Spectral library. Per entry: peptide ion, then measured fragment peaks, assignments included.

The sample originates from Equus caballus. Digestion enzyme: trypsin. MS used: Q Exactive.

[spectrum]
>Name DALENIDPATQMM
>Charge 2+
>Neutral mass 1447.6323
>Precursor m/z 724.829
101.0719/28% = immonium Q
102.0559/9% = immonium E
104.0538/92% = immonium M
110.0722/31%
120.0816/60%
127.0873/10%
129.1029/32%
136.0765/79%
143.1186/34%
150.0590/40% = y1
159.0771/21% = a2
169.0978/24%
169.1341/38%
173.0929/20%
177.1030/24%
180.0775/82%
187.0723/45% = b2
190.0874/18%
197.1295/75%
223.1087/24%
228.1354/19%
229.1193/16%
230.1138/35%
233.1292/19%
243.1181/53%
243.1348/40%
252.1351/29% = internal PAT-18
261.1243/22%
263.1401/30%
270.1462/55% = internal PAT
281.0996/34% = y2
284.1254/17% = internal DPA
293.1620/100%
300.1572/38% = b3
304.1299/30%
344.1984/20%
357.1783/27% = internal LEN
367.1636/20%
399.1891/28%
406.2467/64%
419.2316/33%
429.1990/22% = b4
526.2173/24% = b5-17
543.2425/20% = b5
656.3291/28% = b6
P(correct): 99%

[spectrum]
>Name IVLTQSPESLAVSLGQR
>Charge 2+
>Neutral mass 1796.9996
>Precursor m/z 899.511
101.0719/11% = immonium Q
120.0816/18%
136.0765/29%
175.1196/18% = y1
185.1658/59% = a2
213.1608/84% = b2
215.1396/19% = internal LT
230.1147/32% = internal TQ
243.1178/22%
360.2002/11% = y3
449.6747/21%
560.3188/34% = y5
930.5408/21% = y9
1156.6398/100% = y11
1243.6709/72% = y12
1371.7310/18% = y13
1372.7231/19% = y13+i
P(correct): 99%

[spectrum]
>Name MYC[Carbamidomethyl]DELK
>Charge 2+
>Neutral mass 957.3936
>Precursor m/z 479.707
101.0718/5%
102.0559/8% = immonium E
104.0538/75% = immonium M
110.0721/19%
114.0922/7%
119.0498/5%
120.0816/10%
121.0656/4%
129.1030/55% = y1-18
130.0870/22% = y1-17
133.0437/12% = immonium C(cam)
136.0764/100% = immonium Y
141.1027/4%
146.0606/4%
147.1135/30% = y1
148.0764/7%
173.1292/5%
174.0921/2%
175.1197/6%
181.0980/9%
185.0565/6%
193.0978/4%
197.1296/3%
201.1241/4%
203.1400/15%
204.1351/4%
215.1397/5%
222.0957/36%
230.0602/2%
234.1458/6%
237.1248/3%
242.1871/4% = y2-18
244.1668/4%
245.0782/7% = internal DE
249.1607/6%
260.1982/20% = y2
267.1174/54% = a2
276.0662/20% = internal C[Carbamidomethyl]D
291.1674/4%
295.1126/5% = b2
324.1028/10% = internal YC[Carbamidomethyl]
348.1209/2%
371.2310/9% = y3-18
389.2406/7% = y3
405.1093/39% = internal C[Carbamidomethyl]DE
439.1311/12% = internal YC[Carbamidomethyl]D
449.1094/3%
504.2687/11% = y4
518.1932/5% = internal C[Carbamidomethyl]DEL
568.1755/9% = internal YC[Carbamidomethyl]DE
653.2632/3%
664.2999/31% = y5
718.3726/5%
827.3635/21% = y6
P(correct): 99%